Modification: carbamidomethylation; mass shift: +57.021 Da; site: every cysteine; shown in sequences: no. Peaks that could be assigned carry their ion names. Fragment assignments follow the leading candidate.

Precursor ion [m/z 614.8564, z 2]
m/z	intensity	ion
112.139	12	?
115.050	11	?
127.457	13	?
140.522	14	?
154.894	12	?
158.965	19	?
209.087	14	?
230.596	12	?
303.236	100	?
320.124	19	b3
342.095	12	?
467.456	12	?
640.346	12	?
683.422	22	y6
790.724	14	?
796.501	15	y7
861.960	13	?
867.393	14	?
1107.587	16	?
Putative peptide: FGDLLLLQGPR, strong
Chemical formula: C57H93N15O15
Calculated mass: 1227.6976 Da
Error: +0.6 ppm
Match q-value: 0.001
Source protein: Uncharacterized transporter sll0640 (sll0640, P72958)
Residues: 378-388
Neutral mass: 1227.698 Da
Stretches of unproven order: F1-D3, L6-R11

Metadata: The material is from Synechocystis sp. PCC 6803. Recorded for this sample: strain: FLAG-ChlG/ΔchlG/ΔhliC; genotype: FLAG-tagged ChlG, chlG deletion, hliC knockout; material: thylakoid membranes; treatment: high light (300 µmol photons m-2 s-1); time: 2 h high light; medium: BG11; extract: anti-FLAG pulldown of FLAG-ChlG complexes. Peptides were produced with trypsin as the protease. Acquisition was done on Q Exactive HF.